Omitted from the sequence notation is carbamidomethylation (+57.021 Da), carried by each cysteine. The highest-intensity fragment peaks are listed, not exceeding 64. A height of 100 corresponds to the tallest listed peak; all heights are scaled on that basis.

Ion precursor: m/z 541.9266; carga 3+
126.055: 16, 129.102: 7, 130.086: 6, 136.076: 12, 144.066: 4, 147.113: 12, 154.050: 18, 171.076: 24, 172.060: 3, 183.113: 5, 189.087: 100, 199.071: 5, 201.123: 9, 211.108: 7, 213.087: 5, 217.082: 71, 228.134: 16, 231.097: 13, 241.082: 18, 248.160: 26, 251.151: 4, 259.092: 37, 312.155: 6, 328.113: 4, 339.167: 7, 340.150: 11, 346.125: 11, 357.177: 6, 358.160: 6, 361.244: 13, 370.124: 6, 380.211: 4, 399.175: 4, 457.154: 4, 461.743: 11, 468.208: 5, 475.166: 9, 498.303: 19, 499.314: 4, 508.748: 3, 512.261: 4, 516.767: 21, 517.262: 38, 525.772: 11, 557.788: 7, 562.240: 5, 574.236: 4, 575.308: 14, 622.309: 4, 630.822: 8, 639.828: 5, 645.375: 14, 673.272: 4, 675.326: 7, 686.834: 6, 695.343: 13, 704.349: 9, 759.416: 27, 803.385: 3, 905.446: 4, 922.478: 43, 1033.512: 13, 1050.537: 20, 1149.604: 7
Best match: SEEEVQYNFHITK - 99%
Modifications: none; Formula: C72H106N18O25; Precursor mass error: +0.2 ppm; Intensity explained: 83%; Cleavages seen: 11 of 12; Order not fixed by the main ion series: S1-E2
Annotated peaks:
126.055: 16 [n/a], 129.102: 7 [y1-H2O], 130.086: 6 [y1-NH3], 136.076: 12 [imm. Y], 144.066: 4 [n/a], 147.113: 12 [y1], 154.050: 18 [n/a], 171.076: 24 [n/a], 172.060: 3 [n/a], 183.113: 5 [n/a], 189.087: 100 [a2], 199.071: 5 [b2-H2O], 201.123: 9 [n/a], 211.108: 7 [n/a], 213.087: 5 [n/a], 217.082: 71 [b2], 228.134: 16 [int(VQ)], 231.097: 13 [int(EE-CO)], 241.082: 18 [int(EE-H2O)], 248.160: 26 [y2], 251.151: 4 [int(HI)], 259.092: 37 [int(EE)], 312.155: 6 [n/a], 328.113: 4 [b3-H2O], 339.167: 7 [int(EVQ-H2O)], 340.150: 11 [int(EEV-H2O)], 346.125: 11 [b3], 357.177: 6 [int(EVQ)], 358.160: 6 [int(EEV)], 361.244: 13 [y3], 370.124: 6 [n/a], 380.211: 4 [y6 2+], 399.175: 4 [int(NFH)], 457.154: 4 [b4-H2O], 461.743: 11 [y7 2+], 468.208: 5 [n/a], 475.166: 9 [b4], 498.303: 19 [y4], 499.314: 4 [n/a], 508.748: 3 [n/a], 512.261: 4 [int(NFHI)], 516.767: 21 [y8-H2O 2+], 517.262: 38 [y8-NH3 2+], 525.772: 11 [y8 2+], 557.788: 7 [n/a], 562.240: 5 [int(YNFH)], 574.236: 4 [b5], 575.308: 14 [y9 2+], 622.309: 4 [n/a], 630.822: 8 [y10-H2O 2+], 639.828: 5 [y10 2+], 645.375: 14 [y5], 673.272: 4 [n/a], 675.326: 7 [n/a], 686.834: 6 [n/a], 695.343: 13 [y11-H2O 2+], 704.349: 9 [y11 2+], 759.416: 27 [y6], 803.385: 3 [n/a], 905.446: 4 [y7-NH3], 922.478: 43 [y7], 1033.512: 13 [y8-NH3], 1050.537: 20 [y8], 1149.604: 7 [y9]

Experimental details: Sample details: run type: standard. Frag. method: HCD. The peptides are synthetic standards.